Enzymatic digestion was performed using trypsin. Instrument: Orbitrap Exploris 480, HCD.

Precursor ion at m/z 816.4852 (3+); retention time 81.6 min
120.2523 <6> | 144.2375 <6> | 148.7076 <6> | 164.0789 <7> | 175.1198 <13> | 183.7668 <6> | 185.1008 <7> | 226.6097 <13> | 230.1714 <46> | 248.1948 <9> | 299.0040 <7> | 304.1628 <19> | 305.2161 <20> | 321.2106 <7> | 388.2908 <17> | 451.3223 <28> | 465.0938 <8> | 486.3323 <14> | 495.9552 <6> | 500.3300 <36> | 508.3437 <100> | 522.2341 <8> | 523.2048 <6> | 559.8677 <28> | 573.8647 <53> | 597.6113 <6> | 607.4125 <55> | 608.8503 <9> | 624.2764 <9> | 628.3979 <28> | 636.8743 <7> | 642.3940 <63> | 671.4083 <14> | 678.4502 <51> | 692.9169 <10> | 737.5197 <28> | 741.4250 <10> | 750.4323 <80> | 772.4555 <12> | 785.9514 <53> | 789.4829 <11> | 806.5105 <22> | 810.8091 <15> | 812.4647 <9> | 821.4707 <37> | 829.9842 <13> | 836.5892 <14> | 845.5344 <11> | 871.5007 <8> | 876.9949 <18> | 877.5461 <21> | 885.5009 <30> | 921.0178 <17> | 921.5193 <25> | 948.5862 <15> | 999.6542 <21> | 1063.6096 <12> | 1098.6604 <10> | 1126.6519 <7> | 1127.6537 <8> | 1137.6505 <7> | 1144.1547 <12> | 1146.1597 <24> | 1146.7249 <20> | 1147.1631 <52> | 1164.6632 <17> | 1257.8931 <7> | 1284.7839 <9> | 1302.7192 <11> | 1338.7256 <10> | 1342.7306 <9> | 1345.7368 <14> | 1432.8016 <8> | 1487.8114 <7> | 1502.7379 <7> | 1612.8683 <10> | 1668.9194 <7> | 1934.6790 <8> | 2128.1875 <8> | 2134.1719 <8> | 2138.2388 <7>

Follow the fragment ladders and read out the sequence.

Since the precursor at m/z 816.4852 has charge 3+, its neutral mass is 2446.434 Da.

Reading from the C-terminal end, the y series starts at water plus a proton (19.018):
y1 451.3223: +432.3045 = K(+304.21)
y2 508.3437: +57.0214 = G
y3 607.4125: +99.0688 = V
y4 678.4502: +71.0377 = A
y5 806.5105: +128.0603 = Q
y6 877.5461: +71.0356 = A
y7 948.5862: +71.0401 = A
y8 1063.6096: +115.0234 = D
y9 1164.6632: +101.0536 = T
From the last y ion to the whole peptide (MH+): 1282.78 = an open gap

b series | from N-terminus | start H+ (1.007):
b1 737.5197: +736.5124 = K(+304.21) with the terminal +304.21
b2 836.5892: +99.0695 = V
b3 999.6542: +163.0650 = Y
b4 1146.7249: +147.0707 = F

Given the precursor mass, the b ion at 1146.7249 and the y ion at 1164.6632 break bonds that are 137.06 apart: H

The peptide that matches is (tmtpro)-K(tmtpro)VYFHTDAAQAVGK(tmtpro), with a calculated mass of 2446.415 Da.

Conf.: very high
Fragment ions:
y1	451.3223
y2	508.3437
y3	607.4125
y4	678.4502
y5	806.5105
y6	877.5461
y7	948.5862
y8	1063.6096
y9	1164.6632
b1	737.5197
b2	836.5892
b3	999.6542
b3++	500.3300
b4	1146.7249
b4++	573.8647
b5++	642.3940
b6++	692.9169
b7++	750.4323
b8++	785.9514
b9++	821.4707
b10++	885.5009
b11++	921.0178
y5-NH3	789.4829
b7-H2O++	741.4250
b9-H2O++	812.4647
parent-NH3+++	810.8091
cleaved tag	305.2161
b11++ isotope	921.5193